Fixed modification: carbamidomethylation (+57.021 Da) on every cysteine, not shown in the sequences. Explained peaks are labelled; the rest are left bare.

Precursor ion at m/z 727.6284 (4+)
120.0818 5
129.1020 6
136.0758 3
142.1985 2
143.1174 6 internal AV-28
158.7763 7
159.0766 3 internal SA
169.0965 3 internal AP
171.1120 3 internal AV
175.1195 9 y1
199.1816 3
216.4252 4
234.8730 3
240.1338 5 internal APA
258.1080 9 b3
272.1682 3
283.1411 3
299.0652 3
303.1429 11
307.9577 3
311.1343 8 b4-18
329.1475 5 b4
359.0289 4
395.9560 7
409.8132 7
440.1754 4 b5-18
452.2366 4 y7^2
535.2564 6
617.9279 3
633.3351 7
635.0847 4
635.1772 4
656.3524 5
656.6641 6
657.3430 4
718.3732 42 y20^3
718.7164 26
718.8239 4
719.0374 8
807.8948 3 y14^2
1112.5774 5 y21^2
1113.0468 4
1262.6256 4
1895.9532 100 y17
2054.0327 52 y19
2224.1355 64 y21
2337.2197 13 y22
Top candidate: EAGAELLAVSAPALQGSRPGETEENVRR [probable, 90%]
Formula: C121H203N39O44
Monoisotopic mass: 2906.4846 Da
Precursor error: -0.0 ppm
Backbone bonds with an ion: 10 of 27
Source protein: ATPase family gene 2 protein homolog B (AFG2B, Q9BVQ7)
Residues: 257-284
Species: Homo sapiens
Order not fixed by the main ion series: E1-G3, E5-L6, S10-A11, P12-L14, Q15-E21, T22-R27

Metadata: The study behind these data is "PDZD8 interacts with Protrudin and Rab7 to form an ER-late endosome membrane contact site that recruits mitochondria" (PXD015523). Sample organism: Homo sapiens. Experimental condition: strain: HCT116; material: cells; treatment: DSP crosslinking; extract: immunoprecipitation, on-bead tryptic digest. The digest was prepared with trypsin. Recorded on Q Exactive Plus. The peak lists were processed by MaxQuant, which moves fragments of known charge to their 1+ m/z.